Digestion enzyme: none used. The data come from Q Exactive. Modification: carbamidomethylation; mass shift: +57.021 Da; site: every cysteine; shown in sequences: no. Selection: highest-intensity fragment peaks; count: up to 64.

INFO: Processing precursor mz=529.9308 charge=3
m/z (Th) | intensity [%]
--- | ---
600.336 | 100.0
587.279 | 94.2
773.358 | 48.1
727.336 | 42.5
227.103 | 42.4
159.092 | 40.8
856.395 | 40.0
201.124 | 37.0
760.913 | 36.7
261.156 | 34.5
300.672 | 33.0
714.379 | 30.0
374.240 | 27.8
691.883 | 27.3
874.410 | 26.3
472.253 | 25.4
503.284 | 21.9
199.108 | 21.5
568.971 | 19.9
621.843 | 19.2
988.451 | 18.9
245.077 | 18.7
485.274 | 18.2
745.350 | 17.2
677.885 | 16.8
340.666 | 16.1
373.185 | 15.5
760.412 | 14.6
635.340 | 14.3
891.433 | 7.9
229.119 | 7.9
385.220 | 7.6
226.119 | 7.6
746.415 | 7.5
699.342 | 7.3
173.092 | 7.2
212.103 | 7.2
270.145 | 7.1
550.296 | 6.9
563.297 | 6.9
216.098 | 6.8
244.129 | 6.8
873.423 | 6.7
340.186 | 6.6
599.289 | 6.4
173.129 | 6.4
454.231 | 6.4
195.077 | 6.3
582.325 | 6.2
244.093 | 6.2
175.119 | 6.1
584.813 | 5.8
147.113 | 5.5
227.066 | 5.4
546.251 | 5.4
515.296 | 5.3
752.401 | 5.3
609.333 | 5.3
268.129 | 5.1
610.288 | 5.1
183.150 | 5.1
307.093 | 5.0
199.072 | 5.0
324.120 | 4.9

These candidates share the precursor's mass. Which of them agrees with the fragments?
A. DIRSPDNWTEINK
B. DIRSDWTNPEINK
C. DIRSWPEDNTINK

DIRSDWTNPEINK, option B.

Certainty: 99%
Ion assignments: {"147.113": "y1", "261.156": "y2", "374.240": "y3", "503.284": "y4", "600.336": "y5", "300.672": "y5(2+)", "714.379": "y6", "229.119": "b2", "385.220": "b3", "472.253": "b4", "587.279": "b5", "773.358": "b6", "874.410": "b7", "988.451": "b8", "244.129": "y2-NH3", "485.274": "y4-H2O", "582.325": "y5-H2O", "856.395": "b7-H2O", "201.124": "a2", "199.108": "int(PE-CO)", "212.103": "int(NP)", "216.098": "int(TN)", "227.103": "int(PE)", "340.186": "int(PEI)", "454.231": "int(NPEI)", "159.092": "imm. W"}